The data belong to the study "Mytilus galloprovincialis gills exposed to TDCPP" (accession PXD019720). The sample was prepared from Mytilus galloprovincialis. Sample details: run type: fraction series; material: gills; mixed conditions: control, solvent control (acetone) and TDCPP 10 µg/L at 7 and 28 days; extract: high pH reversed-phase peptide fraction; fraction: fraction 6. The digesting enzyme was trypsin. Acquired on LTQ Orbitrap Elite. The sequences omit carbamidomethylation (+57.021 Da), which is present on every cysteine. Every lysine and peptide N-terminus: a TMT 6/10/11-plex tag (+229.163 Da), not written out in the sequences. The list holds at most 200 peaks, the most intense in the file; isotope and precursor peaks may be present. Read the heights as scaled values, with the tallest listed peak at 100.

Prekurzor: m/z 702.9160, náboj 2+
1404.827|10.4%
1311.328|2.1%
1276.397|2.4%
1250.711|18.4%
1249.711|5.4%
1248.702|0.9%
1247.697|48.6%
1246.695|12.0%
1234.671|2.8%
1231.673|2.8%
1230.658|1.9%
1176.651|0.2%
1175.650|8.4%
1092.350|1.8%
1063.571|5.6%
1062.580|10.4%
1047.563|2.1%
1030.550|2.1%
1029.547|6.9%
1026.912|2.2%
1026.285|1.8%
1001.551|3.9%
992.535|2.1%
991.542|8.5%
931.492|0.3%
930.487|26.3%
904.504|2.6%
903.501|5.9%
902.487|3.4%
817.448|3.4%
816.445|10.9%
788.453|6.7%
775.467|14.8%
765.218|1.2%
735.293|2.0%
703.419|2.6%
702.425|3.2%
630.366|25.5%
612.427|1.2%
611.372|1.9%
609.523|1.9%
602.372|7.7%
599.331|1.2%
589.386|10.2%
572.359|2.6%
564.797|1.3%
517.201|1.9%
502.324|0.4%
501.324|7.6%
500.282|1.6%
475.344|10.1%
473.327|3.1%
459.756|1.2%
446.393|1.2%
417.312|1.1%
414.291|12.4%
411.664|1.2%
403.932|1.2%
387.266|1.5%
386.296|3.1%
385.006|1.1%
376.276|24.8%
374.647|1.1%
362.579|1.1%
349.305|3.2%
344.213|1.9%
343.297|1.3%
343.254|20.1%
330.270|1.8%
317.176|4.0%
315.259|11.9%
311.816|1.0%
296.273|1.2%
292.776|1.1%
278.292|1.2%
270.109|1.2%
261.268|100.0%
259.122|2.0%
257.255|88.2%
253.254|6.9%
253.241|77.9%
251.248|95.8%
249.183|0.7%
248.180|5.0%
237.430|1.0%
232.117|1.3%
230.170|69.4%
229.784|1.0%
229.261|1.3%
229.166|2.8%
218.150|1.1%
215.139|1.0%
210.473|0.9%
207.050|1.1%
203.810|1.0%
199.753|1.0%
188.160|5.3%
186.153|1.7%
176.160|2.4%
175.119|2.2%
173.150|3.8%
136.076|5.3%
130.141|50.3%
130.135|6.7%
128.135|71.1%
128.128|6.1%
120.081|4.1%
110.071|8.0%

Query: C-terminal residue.
Lysine, K.

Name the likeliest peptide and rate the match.
LASEWNVK
Probability correct: 0.99
Other candidates: -

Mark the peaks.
{"376.276": "y1", "475.344": "y2", "589.386": "y3", "775.467": "y4", "991.542": "y6", "1062.580": "y7", "343.254": "b1", "414.291": "b2", "501.324": "b3", "630.366": "b4", "816.445": "b5", "930.487": "b6", "1029.547": "b7", "572.359": "y3-NH3", "315.259": "a1", "386.296": "a2", "473.327": "a3", "602.372": "a4", "788.453": "a5", "902.487": "a6", "1404.827": "precursor", "517.201": "int. SEWN", "230.170": "tag ion", "128.128": "reporter ion", "128.135": "reporter ion", "130.135": "reporter ion", "130.141": "reporter ion", "502.324": "b3 M+1", "817.448": "b5 M+1", "931.492": "b6 M+1", "1030.550": "b7 M+1"}